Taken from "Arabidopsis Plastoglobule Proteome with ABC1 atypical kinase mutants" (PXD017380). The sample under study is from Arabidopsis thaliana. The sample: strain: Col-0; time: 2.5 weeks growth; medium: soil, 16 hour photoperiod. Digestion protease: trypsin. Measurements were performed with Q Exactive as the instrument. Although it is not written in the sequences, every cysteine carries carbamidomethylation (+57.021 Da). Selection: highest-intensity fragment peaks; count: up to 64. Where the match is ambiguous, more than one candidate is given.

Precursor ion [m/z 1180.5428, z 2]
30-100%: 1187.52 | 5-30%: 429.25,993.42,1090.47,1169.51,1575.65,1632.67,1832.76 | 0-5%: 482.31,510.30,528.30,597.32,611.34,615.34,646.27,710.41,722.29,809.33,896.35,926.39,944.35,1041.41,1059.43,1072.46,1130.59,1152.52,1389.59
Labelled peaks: 510.30 is b5-H2O+, 528.30 is b5+, 597.32 is b6-H2O+, 615.34 is b6+, 710.41 is b7-H2O+, 722.29 is y8+, 809.33 is y9+, 896.35 is y10+, 993.42 is y11+, 1072.46 is y12-H2O+, 1090.47 is y12+, 1169.51 is y13-H2O+, 1187.52 is y13+, 1389.59 is y15+, 1575.65 is y17+, 1632.67 is y18+, 1832.76 is y20+
Best match: SLVEVSIGGESDPPPSSSGSGGDDK (confidence 0.90)
Formula: C96H154N26O43; Matched intensity: 89%; Cleavages seen: 11 of 24; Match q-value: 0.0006; Measured neutral mass: 2359.071 Da; Cleavage: one end was not made by the enzyme; Order not shown by the fragments: S1-V5, G9-E10, S11-D12, S18-K25